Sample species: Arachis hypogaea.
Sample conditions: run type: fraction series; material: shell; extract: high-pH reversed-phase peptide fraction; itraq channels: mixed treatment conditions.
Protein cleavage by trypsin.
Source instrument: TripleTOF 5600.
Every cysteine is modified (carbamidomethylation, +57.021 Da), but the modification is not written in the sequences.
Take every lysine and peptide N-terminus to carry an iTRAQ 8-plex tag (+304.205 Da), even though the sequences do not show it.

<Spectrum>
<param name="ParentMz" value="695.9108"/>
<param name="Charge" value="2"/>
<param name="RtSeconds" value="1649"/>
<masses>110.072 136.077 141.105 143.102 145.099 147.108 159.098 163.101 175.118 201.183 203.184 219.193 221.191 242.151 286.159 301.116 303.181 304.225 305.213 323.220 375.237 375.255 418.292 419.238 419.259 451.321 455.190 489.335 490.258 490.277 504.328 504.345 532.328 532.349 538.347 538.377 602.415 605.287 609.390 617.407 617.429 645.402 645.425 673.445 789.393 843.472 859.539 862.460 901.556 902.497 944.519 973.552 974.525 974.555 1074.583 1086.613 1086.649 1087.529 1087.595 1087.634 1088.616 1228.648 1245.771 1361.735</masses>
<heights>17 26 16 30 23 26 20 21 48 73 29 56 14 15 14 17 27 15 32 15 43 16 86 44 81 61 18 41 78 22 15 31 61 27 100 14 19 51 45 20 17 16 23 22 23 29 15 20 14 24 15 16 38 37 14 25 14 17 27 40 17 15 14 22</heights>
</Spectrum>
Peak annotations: 175.12 (y1); 305.21 (tag ion); 375.24 (y3); 418.29 (b1); 489.34 (b2); 490.26 (y4); 602.42 (b3); 605.29 (y5); 673.45 (b4); 789.39 (y7); 901.56 (b6); 902.50 (y8)
Best hit: LAIAIN(+0.98)DLSR
Estimated confidence: almost certain
Chemical formula: C54[13C]7H107N16[15N]O19
Calculated mass: 1389.8134 Da
Error: -4.6 ppm
Bond coverage: 8 of 9
Protein match: Uncharacterized protein (Ahy_B03g064011, A0A444ZYG1)
Order not fixed by the main ion series: L8-S9